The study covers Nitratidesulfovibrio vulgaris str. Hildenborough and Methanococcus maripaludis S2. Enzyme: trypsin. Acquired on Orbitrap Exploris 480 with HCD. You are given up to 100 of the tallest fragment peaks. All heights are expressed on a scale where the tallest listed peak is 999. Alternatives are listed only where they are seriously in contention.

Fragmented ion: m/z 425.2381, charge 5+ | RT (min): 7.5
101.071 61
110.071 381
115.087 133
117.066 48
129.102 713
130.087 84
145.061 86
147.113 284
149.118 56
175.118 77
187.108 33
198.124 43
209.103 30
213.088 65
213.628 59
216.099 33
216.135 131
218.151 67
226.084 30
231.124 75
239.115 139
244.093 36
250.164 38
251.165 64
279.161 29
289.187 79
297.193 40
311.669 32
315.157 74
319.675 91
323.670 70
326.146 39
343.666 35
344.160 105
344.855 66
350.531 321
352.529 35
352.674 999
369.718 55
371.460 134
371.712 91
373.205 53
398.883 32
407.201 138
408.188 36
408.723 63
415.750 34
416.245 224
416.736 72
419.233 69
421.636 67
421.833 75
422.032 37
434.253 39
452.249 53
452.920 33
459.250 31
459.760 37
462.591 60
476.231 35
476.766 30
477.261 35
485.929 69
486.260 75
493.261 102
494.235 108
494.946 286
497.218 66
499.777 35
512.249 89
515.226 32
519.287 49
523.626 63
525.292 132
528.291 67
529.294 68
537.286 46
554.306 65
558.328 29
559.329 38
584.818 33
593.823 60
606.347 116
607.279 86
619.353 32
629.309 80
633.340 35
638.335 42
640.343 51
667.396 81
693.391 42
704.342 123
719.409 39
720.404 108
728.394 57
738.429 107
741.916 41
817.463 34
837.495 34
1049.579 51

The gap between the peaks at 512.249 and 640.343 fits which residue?
Taking the difference yields 128.094, in agreement with lysine (K), residue mass 128.095.

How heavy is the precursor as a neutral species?
Neutral mass: 2121.154 Da; formula: (m/z − 1.00728) × 5.

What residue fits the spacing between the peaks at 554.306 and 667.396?
The observed gap, 113.090, agrees with the residue mass of leucine or isoleucine (L/I), 113.084.

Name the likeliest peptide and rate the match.
1) HTSVSKPAKHPDVALQHAAK, almost certain

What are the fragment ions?
101.071: Q immonium, 110.071: H immonium, 129.102: y1-H2O, 130.087: y1-NH3, 147.113: y1, 213.628: y4++, 218.151: y2, 239.115: b2, 289.187: y3, 297.193: KPA internal, 311.669: b6-H2O++, 326.146: b3, 350.531: y10+++, 369.718: y7++, 407.201: b4-H2O, 421.636: prec-H2O^5, 421.833: prec-NH3^5, 422.032: prec-NH3^5 isotope, 434.253: PAKH internal, 459.760: b9-H2O++, 462.591: y13+++, 476.766: y9++, 485.929: b14+++, 486.260: b14+++ isotope, 494.235: b5-H2O, 494.946: y14+++, 512.249: b5, 523.626: b15+++, 525.292: y10++, 528.291: b10-H2O++, 554.306: y5, 584.818: y11-H2O++, 593.823: y11++, 640.343: b6, 667.396: y6, 693.391: y13++, 728.394: b14++, 738.429: y7, 741.916: y14++, 837.495: y8, 1049.579: y10